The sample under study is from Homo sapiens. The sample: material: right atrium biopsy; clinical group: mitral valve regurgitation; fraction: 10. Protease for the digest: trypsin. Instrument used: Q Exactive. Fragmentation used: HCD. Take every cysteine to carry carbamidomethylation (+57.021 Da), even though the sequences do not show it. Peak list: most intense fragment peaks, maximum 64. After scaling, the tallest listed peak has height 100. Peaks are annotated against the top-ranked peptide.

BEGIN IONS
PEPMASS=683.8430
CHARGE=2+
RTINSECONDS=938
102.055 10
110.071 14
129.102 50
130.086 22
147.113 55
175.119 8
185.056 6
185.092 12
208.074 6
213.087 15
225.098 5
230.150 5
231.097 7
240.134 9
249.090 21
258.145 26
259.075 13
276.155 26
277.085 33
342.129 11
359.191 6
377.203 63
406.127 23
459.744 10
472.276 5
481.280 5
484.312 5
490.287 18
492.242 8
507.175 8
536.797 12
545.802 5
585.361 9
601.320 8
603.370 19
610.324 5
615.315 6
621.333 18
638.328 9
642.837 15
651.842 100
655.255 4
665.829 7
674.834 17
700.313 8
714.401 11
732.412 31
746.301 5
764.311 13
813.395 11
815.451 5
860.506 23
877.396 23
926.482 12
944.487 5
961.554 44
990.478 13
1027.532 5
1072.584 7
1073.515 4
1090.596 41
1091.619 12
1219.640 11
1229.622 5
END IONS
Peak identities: imm E (102.06), y1-H2O+ (129.10), y1-NH3+ (130.09), y1+ (147.11), b2-CH4SO+ (213.09), int TK (230.15), int ET (231.10), a2+ (249.09), y2-H2O+ (258.15), b2-H2O+ (259.08), y2+ (276.16), b2+ (277.09), b3-CH4SO+ (342.13), y3-H2O+ (359.19), y3+ (377.20), b3+ (406.13), y4-H2O+ (472.28), y8++ (481.28), int KELI (484.31), y4+ (490.29), b4+ (507.18), y9-H2O++ (536.80), y9++ (545.80), y5-H2O+ (585.36), y10-H2O++ (601.32), y5+ (603.37), y10++ (610.32), precursor-CH4SO++ (651.84), precursor-H2O++ (674.83), b6-CH4SO+ (700.31), y6-H2O+ (714.40), y6+ (732.41), b6-H2O+ (746.30), b6+ (764.31), b7-CH4SO+ (813.40), y7+ (860.51), b7+ (877.40), b8-CH4SO+ (926.48), y8+ (961.55), b8+ (990.48), b9-CH4SO+ (1027.53), y9-H2O+ (1072.58), b9-H2O+ (1073.52), y9+ (1090.60), y10+ (1219.64)
Possible identities: {"M(+15.99)EETKELITEK": "99%"}
Molecular formula: C57H99N13O23S; Mass error: +1.2 ppm; Bond coverage: 10 of 10; From protein: Protein FAM210A (FAM210A, Q96ND0); Observed mass: 1365.671 Da; Order not fixed by the main ion series: none